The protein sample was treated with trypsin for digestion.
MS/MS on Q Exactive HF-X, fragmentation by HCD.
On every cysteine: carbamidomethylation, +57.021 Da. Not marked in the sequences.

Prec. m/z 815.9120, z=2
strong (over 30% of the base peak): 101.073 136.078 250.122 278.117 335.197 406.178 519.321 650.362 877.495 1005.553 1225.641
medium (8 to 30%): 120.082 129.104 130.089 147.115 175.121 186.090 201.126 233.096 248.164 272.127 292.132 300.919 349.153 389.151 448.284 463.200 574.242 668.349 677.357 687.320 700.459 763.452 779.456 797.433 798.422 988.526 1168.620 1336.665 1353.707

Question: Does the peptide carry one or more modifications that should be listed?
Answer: No, none.

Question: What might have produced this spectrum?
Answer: NYQGYQNLMALSTK
Certainty: 99%

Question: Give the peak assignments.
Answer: a2 at 250.12; y11 at 1225.64; Y immonium at 136.08; y3 at 335.20; b2 at 278.12; Q immonium at 101.07; b3 at 406.18; y5 at 519.32; y6 at 650.36; y8 at 877.50; y9 at 1005.55; y1-H2O at 129.10; y1 at 147.12; y12-H2O 2+ at 668.35; y4 at 448.28; y10 at 1168.62; y12 at 1353.71; int(YQ) at 292.13; y2 at 248.16; y12-NH3 at 1336.67; y7 at 763.45; b3-NH3 at 389.15; int(YQG) at 349.15; y9-NH3 at 988.53; b4 at 463.20; y1-NH3 at 130.09; int(QG) at 186.09; y12 2+ at 677.36; int(LS) at 201.13

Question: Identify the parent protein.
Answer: DNA polymerase III subunit alpha (dnaE, A0AAW8RBC3, Carnobacterium divergens), residues 87 to 100 (shared; other genes: 1).

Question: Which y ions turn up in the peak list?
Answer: y1, y2, y3, y4, y5, y6, y7, y8, y9, y10, y11 and y12.

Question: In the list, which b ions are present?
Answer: b2, b3 and b4.

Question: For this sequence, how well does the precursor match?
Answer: Theoretical m/z = 815.8983, thus error = +16.8 ppm.